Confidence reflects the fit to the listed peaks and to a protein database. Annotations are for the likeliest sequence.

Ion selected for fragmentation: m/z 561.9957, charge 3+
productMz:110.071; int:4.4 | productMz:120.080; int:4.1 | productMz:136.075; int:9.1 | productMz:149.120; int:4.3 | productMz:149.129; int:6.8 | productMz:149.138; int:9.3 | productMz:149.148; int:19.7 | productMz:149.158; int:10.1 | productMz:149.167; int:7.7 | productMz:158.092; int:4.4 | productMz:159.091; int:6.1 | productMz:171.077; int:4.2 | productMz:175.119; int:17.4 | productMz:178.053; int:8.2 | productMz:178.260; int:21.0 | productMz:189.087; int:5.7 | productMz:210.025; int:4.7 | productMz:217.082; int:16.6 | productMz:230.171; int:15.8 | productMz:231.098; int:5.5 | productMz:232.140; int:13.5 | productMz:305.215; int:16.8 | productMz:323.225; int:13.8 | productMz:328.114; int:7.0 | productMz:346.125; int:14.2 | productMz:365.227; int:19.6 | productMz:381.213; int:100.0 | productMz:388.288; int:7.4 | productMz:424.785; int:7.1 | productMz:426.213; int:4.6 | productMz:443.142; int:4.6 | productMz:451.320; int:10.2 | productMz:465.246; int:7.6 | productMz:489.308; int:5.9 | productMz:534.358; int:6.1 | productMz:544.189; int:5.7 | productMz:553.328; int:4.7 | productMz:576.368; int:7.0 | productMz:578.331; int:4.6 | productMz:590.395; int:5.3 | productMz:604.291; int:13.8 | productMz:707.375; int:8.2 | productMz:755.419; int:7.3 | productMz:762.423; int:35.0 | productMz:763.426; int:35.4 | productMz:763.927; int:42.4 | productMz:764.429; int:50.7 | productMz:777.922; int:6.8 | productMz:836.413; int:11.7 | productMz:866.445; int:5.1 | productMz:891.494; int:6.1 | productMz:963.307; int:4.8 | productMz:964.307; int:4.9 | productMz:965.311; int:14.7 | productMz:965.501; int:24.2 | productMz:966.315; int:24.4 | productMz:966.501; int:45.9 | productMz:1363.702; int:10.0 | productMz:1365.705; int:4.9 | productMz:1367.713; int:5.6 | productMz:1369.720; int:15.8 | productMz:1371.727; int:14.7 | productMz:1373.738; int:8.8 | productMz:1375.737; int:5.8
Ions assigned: 158.092 is y1-NH3, 175.119 is y1, 305.215 is cleaved tag, 424.785 is y4(2+), 465.246 is b1, 489.308 is y5(2+), 578.331 is b2, 590.395 is y2-NH3, 707.375 is b3, 836.413 is b4
Best hit: [+304.2071]-C[+57.0215]LEELQK[+304.2071]R (very likely, 90%)
PTMs: a TMTpro tag on the N-terminus, carbamidomethylation on C1 and a TMTpro tag on K7
Calculated monoisotopic mass: 1682.9635 Da
Explained intensity: 10%
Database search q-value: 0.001
Protein: Proteasome subunit beta type-2 (Psmb2, Q9R1P3)
Taxon: Mus musculus
Neutral mass: 1682.965 Da

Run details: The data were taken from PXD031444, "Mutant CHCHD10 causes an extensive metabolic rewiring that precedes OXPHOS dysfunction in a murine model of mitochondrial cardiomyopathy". Material from Mus musculus was analysed. Sample conditions: material: heart. The protein sample was treated with trypsin for digestion. Note that the data were acquired on Orbitrap Fusion Lumos with HCD fragmentation.